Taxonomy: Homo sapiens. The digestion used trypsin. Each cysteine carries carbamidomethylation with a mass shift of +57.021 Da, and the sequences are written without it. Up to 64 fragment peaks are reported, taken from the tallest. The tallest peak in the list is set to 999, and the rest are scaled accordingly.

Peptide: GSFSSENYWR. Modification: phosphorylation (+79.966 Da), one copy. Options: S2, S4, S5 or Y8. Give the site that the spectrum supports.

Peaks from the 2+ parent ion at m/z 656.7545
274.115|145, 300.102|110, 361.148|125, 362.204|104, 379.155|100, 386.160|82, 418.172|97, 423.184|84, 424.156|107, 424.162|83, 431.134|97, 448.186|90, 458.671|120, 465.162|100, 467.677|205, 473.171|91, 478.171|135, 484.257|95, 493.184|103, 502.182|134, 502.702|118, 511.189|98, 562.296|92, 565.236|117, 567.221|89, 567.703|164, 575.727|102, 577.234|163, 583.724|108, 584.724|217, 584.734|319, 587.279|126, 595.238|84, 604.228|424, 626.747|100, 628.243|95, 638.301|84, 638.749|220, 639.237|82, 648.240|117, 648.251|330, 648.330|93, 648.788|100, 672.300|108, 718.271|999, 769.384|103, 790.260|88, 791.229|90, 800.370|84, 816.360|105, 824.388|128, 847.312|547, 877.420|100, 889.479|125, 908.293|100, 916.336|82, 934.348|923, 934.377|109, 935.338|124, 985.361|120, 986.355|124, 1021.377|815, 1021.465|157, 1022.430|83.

So it is Y8: GSFSSENY(+79.97)WR. The observation of y3 at 604.228, y4 at 718.271 and y5 at 847.312 is consistent with Y8 and inconsistent with S5. Compatible with y4 at 718.271, y5 at 847.312 and y6 at 934.348: Y8. Not compatible: S4. ion(s): y4 at 718.271, y6 at 934.348 and y7 at 1021.377 | fits: Y8 | does not fit: S2.

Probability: 99%
Peak annotations: 604.228 y3 +Y(+79.97)WR, 718.271 y4 +N, 847.312 y5 +E, 424.162 y5++, 934.348 y6 +S, 467.677 y6++, 1021.377 y7 +S, 511.189 y7++, 584.724 y8++ +F, 628.243 y9++ +S, 595.238 b6, 916.336 y6-H2O, 458.671 y6-H2O++, 502.182 y7-H2O++, 575.727 y8-H2O++, 274.115 b3-H2O, 361.148 b4-H2O, 448.186 b5-H2O, 577.234 b6-H2O, 648.240 p-NH3++